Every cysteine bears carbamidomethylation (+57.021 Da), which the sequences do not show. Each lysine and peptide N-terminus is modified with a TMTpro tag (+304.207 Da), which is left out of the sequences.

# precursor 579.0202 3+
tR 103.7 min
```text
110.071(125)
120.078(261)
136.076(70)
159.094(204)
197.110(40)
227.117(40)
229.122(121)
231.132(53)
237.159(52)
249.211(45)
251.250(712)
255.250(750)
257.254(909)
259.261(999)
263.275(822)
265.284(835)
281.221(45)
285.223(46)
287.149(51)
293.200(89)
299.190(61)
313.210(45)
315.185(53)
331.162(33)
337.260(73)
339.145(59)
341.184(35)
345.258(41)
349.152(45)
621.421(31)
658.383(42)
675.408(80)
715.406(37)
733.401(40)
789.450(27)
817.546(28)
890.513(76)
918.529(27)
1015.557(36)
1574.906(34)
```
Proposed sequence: RVDGWPVGLK
Certainty: strong, 90%
Formula: C68[13C]14H133N17[15N]4O19
Precursor mass error: -2.9 ppm
Backbone bonds with an ion: 4 of 9
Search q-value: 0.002
Measured neutral mass: 1734.039 Da
Residues the ladder does not order: R1-D3, G4-W5, G8-K10
Ions assigned: 159.094 = W immonium | 621.421 = y3+ | 658.383 = b3-NH3+ | 675.408 = b3+ | 715.406 = b4-NH3+ | 817.546 = y5+ | 1015.557 = b6+

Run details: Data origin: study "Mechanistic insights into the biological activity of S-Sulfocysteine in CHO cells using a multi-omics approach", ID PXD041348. The sample analysed here came from Cricetulus griseus. Experimental condition: run type: fraction series; strain: CHO-K1 GS; material: cells; extract: tryptic peptides, high pH reversed-phase fraction; fraction: fraction 4. Protein digestion was performed with trypsin. Acquisition instrument: timsTOF Pro.